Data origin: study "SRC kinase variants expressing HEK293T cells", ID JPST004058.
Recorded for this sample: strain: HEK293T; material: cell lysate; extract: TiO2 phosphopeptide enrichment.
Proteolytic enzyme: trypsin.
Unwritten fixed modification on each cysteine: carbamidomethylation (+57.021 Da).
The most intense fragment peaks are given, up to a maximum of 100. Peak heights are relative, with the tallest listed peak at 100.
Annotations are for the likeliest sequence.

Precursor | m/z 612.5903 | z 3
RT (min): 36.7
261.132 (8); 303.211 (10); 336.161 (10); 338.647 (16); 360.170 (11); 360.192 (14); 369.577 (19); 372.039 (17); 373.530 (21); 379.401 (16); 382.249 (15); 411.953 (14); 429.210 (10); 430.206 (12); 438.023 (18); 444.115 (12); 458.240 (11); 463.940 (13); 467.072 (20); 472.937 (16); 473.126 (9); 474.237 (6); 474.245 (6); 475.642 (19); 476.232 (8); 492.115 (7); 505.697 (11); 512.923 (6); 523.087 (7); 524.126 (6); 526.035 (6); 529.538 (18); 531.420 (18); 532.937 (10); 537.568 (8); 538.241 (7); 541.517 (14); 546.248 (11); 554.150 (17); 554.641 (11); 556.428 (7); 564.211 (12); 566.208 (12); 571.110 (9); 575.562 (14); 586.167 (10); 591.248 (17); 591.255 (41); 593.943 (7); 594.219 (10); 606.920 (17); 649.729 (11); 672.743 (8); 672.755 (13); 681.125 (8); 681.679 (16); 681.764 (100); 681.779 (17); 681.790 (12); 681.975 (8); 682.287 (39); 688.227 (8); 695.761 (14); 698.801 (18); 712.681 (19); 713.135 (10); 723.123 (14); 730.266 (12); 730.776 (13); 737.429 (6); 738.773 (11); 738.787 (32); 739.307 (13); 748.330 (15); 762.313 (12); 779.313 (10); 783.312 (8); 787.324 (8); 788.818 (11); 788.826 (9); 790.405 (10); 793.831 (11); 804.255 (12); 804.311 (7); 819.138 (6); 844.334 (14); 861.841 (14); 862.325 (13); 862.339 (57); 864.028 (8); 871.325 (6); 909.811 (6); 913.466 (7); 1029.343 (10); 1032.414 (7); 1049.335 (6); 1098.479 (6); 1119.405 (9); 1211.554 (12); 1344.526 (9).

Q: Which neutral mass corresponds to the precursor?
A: First m/z − 1.00728, then × 3: 1834.749 Da.

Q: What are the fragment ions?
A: y2 +RK at 303.211, y3 +Y[Phospho] at 546.248, y9²⁺ at 681.764, y10²⁺ +N at 738.787, y12²⁺ +M[Oxidation]V at 861.841, b3 +LM[Oxidation]V at 360.192, b4 +N at 474.237, b8 at 1032.414, y6-H2O at 1029.343, y9-H2O at 1344.526, y9-H2O²⁺ at 672.755, y10-NH3²⁺ at 730.266, y11-H2O²⁺ at 779.313, precursor-CH4SO³⁺ at 591.255, precursor-NH3³⁺ at 606.920

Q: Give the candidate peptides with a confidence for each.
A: LM[Oxidation]VNPFAY[Phospho]EEY[Phospho]RK
Chance of being right: 0.99